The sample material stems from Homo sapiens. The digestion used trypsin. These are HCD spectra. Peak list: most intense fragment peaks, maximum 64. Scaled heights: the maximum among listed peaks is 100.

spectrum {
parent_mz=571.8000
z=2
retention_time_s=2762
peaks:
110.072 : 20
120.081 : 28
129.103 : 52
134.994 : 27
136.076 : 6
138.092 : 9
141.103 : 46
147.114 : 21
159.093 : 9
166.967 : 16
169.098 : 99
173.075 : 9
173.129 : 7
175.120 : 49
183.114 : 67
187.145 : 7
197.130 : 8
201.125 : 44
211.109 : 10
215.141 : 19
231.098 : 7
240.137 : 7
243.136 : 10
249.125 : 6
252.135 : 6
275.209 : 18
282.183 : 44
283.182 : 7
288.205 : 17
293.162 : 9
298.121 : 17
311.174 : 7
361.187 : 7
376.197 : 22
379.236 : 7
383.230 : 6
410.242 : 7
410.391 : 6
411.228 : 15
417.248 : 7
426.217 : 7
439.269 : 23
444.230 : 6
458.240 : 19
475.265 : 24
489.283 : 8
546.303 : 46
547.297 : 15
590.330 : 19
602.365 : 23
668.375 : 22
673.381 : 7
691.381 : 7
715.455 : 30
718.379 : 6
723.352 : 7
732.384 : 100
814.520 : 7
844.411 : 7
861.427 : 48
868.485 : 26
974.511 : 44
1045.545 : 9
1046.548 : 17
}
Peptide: PALEWAVSNR, probability 0.90
Mods: none | Elemental formula: C51H79N15O15 | Mass error: -2.2 ppm | Matched intensity: 47% | Source protein: E3 ubiquitin-protein transferase RMND5A (RMND5A, Q9H871) | Location: 171-180
Fragment annotation: 141.103 -> a2, 159.093 -> immonium W, 169.098 -> b2, 175.120 -> y1, 215.141 -> internal LE-CO, 243.136 -> internal LE, 282.183 -> b3, 376.197 -> y3, 383.230 -> a4, 411.228 -> b4, 444.230 -> internal WAVS, 458.240 -> y4-NH3, 475.265 -> y4, 546.303 -> y5, 732.384 -> y6, 861.427 -> y7, 974.511 -> y8, 1045.545 -> y9
Further peaks fit a co-eluting peptide: AGLSVLLKADR (2+, m/z 571.85): 361.187 -> y3, 489.283 -> y4, 602.365 -> y5, 715.455 -> y6, 814.520 -> y7